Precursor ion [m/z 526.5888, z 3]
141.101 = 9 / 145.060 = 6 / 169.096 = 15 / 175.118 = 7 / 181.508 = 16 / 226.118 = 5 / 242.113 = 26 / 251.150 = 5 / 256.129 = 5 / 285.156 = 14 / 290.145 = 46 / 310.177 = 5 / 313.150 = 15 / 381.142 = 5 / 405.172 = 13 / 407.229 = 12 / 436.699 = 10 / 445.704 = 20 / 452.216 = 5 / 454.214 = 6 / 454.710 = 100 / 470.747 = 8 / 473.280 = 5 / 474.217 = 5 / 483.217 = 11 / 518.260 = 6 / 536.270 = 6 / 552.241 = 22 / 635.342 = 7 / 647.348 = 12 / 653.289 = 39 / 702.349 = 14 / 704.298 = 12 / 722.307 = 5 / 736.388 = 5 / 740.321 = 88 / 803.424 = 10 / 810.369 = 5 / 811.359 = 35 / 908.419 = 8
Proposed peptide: SSGGREDLESSGLQR - probable
Monoisotopic mass: 1576.7441 Da
Matched intensity: 6%
Source protein: Jupiter microtubule associated homolog 1 (JPT1, Q9UK76)
Organism: Homo sapiens
Order taken from the database: G3-E9, G12-Q14
Fragment assignments: 175.118 = y1; 473.280 = y4; 647.348 = y6; 702.349 = y13++
Probable co-eluting peptide: EGETVEPYK, charge 2, m/z 526.25; its peaks: 310.177 = y2; 407.229 = y3; 536.270 = y4; 635.342 = y5; 736.388 = y6

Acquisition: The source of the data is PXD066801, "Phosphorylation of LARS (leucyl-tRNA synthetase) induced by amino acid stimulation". The sample analysed here came from Homo sapiens. Conditions of this sample: strain: HEK293T; material: cells; genotype: overexpression of FLAG-tagged LARS; extract: anti-FLAG affinity purification, in-gel digest of LARS band. The peptides result from digestion with trypsin. The mass spectrometer used for acquisition was Orbitrap Eclipse.